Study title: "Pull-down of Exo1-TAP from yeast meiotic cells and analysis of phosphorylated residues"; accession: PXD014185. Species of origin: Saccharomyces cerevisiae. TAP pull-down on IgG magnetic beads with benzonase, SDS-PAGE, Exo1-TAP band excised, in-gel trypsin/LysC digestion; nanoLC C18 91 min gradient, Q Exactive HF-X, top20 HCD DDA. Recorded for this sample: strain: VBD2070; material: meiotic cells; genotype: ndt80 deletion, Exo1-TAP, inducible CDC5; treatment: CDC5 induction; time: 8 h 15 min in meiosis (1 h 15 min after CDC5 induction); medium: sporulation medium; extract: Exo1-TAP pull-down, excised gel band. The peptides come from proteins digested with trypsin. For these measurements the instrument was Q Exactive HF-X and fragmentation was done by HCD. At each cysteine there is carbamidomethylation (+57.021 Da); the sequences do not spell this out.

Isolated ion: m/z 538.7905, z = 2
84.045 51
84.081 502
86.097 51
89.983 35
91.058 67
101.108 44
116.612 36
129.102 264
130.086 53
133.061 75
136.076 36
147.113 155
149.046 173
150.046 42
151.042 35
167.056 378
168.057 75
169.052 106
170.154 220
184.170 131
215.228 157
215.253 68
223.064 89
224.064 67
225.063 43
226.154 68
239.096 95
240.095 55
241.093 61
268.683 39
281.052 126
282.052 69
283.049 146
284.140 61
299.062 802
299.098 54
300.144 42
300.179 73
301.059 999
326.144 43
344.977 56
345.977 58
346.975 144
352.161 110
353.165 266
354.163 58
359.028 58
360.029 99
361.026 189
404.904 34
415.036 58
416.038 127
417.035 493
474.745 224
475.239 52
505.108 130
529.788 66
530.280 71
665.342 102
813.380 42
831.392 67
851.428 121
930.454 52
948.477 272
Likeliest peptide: KPWTGSSSVK
Chance of being right: 0.98
Alternative assignments: nothing close
PTMs: none | Molecular formula: C48H77N13O15 | Monoisotopic mass: 1075.5662 Da | Mass error: +0.2 ppm | Share of listed intensity explained: 24% | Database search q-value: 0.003 | Protein match: Triacylglycerol lipase 4 (TGL4, P36165) | Stretches of unproven order: T4-S8
Assigned peaks:
84.045 51 ?
84.081 502 imm(K-NH3)
86.097 51 ?
89.983 35 ?
91.058 67 ?
101.108 44 a1
116.612 36 ?
129.102 264 y1-H2O
130.086 53 y1-NH3
133.061 75 ?
136.076 36 ?
147.113 155 y1
149.046 173 ?
150.046 42 ?
151.042 35 ?
167.056 378 ?
168.057 75 ?
169.052 106 ?
170.154 220 ?
184.170 131 ?
215.228 157 ?
215.253 68 ?
223.064 89 ?
224.064 67 ?
225.063 43 ?
226.154 68 b2
239.096 95 ?
240.095 55 ?
241.093 61 ?
268.683 39 ?
281.052 126 ?
282.052 69 ?
283.049 146 ?
284.140 61 ?
299.062 802 ?
299.098 54 ?
300.144 42 ?
300.179 73 ?
301.059 999 ?
326.144 43 ?
344.977 56 ?
345.977 58 ?
346.975 144 ?
352.161 110 ?
353.165 266 ?
354.163 58 ?
359.028 58 ?
360.029 99 ?
361.026 189 ?
404.904 34 ?
415.036 58 ?
416.038 127 ?
417.035 493 ?
474.745 224 y9^2
475.239 52 ?
505.108 130 ?
529.788 66 precursor-H2O^2
530.280 71 precursor-NH3^2
665.342 102 y7
813.380 42 b8-H2O
831.392 67 b8
851.428 121 y8
930.454 52 b9
948.477 272 y9